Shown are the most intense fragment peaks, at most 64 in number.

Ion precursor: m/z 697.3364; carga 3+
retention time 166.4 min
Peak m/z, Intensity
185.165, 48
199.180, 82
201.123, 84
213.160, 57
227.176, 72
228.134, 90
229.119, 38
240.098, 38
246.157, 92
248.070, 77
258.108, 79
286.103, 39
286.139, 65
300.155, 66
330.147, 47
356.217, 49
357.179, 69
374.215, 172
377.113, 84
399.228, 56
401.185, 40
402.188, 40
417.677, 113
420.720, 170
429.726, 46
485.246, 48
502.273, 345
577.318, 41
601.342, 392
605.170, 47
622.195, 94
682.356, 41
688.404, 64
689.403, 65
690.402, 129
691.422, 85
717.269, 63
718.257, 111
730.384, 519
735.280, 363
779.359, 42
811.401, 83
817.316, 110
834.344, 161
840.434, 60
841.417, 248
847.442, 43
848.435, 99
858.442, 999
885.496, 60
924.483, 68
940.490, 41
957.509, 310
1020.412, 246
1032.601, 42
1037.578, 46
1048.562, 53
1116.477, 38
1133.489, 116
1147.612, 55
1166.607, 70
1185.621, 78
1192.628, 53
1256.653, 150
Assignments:
mz,ion
246.157,y2 +AR
374.215,y3 +Q
502.273,y4 +Q
601.342,y5 +V
730.384,y6 +E
858.442,y7 +Q
429.726,y7^2+
957.509,y8 +V
1185.621,y10 +DL
1256.653,y11 +A
248.070,b2 +SC(+57.02)
377.113,b3 +Q(+0.98)
622.195,b5 +MN
735.280,b6 +L
834.344,b7 +V
1020.412,b9 +AD
1133.489,b10 +L
485.246,y4-NH3
357.179,y6-NH3^2+
840.434,y7-H2O
841.417,y7-NH3
420.720,y7-H2O^2+
940.490,y8-NH3
605.170,b5-NH3
717.269,b6-H2O
718.257,b6-NH3
817.316,b7-NH3
1116.477,b10-NH3
185.165,internal-LV-CO
201.123,internal-DL-CO
213.160,internal-LV
228.134,internal-NL
229.119,internal-DL
240.098,internal-QE-H2O
258.108,internal-QE
286.139,internal-VAD
300.155,internal-ADL
First choice: SC(+57.02)Q(+0.98)MNLVADLVQEVQQAR - 98%
Precursor error: -2.8 ppm
Share of listed intensity explained: 78%
Cleavages seen: 14 of 17
From protein: FAS-associated death domain protein (FADD, Q13158)
Location: 167-184
Organism: Homo sapiens
Precursor neutral mass: 2088.987 Da
Order not fixed by the main ion series: S1-C2, M4-N5, A17-R18

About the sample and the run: Origin (species): Homo sapiens. The sample: run type: fraction series; material: cell lysate tryptic digest; method: 2D SCX-RP UHPLC-MS/MS, long gradients; fraction: SCX 20 mM salt step. Proteins were subjected to digestion with trypsin. Precursors were fragmented using HCD.